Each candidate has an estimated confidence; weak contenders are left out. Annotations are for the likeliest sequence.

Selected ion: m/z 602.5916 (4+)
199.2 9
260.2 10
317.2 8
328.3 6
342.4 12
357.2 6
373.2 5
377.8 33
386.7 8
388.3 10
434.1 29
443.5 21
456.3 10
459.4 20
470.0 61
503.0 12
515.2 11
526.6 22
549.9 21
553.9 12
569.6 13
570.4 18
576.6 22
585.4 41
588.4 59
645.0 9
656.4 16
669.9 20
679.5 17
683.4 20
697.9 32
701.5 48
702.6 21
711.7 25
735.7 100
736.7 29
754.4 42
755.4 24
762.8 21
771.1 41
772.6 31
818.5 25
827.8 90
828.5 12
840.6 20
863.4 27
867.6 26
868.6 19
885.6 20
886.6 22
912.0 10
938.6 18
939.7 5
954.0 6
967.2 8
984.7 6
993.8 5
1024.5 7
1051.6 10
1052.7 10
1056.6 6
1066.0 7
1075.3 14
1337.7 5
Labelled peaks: b2 199.2; y2 260.2; y3 317.2; b7^2+ 377.8; y4 388.3; y9^2+ 443.5; y5 459.4; b9^2+ 470.0; b5 or y6-H2O 570.4; y6 588.4; y13-H2O^2+ 669.9; b6 683.4; y7 701.5; y7 13C 702.6; y14^2+ 735.7; b7 754.4; y15^2+ 771.1; y8 772.6; b15^2+ or y16-H2O^2+ 818.5; y16^2+ 827.8; y17^2+ 863.4; b8 or y9-H2O 867.6; y9 885.6; b9 938.6; b9 13C 939.7; y10 984.7; b10 1051.6
Proposed peptides:
  VVQDQIALAINEEVLALEAAGIK (0.99)
Mods: none; Calculated mass: 2406.3370 Da; Intensity explained: 59%; Cleavages seen: 15 of 22; Protein match: 5-methyltetrahydropteroyltriglutamate--homocysteine methyltransferase (metE, A6QE38); Position in protein: 561-583; Organism: Staphylococcus aureus; Precursor neutral mass: 2406.337 Da

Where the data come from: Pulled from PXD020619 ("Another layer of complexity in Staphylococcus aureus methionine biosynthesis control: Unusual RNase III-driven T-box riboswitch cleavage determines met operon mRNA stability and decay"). The analysed material came from Staphylococcus aureus subsp. aureus str. Newman. Recorded for this sample: strain: Newman; material: cells; medium: chemically defined medium without methionine; treatment: methionine addition after methionine deprivation; dose: 10 mM methionine. Proteolysis: trypsin. Fragment masses are of low resolution, good to about 0.5 m/z.